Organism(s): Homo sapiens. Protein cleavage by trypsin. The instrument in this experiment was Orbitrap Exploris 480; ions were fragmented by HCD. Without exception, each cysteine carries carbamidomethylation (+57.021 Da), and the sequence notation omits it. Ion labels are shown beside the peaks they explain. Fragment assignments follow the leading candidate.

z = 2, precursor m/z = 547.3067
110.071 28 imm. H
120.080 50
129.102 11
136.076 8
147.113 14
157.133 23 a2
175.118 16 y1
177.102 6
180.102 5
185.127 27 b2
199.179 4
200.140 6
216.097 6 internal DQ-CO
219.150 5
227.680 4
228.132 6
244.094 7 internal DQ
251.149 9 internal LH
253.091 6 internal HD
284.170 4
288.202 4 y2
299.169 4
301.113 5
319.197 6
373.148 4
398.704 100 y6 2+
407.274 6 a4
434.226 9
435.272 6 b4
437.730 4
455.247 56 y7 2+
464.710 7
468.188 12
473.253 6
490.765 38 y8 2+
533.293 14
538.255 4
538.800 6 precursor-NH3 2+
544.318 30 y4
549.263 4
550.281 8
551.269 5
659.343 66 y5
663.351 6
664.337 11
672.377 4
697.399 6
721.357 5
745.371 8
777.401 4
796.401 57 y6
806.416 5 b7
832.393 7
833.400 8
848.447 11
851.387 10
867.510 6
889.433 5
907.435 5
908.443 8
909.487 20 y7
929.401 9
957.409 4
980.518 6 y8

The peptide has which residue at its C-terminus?
Arginine, symbol R.

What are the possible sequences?
LALHDQQLR (0.99)

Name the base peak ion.
m/z 398.704 is due to y6 2+, that is, the last 6 residues (HDQQLR), charge 2+.

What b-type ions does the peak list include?
b2, b4 and b7.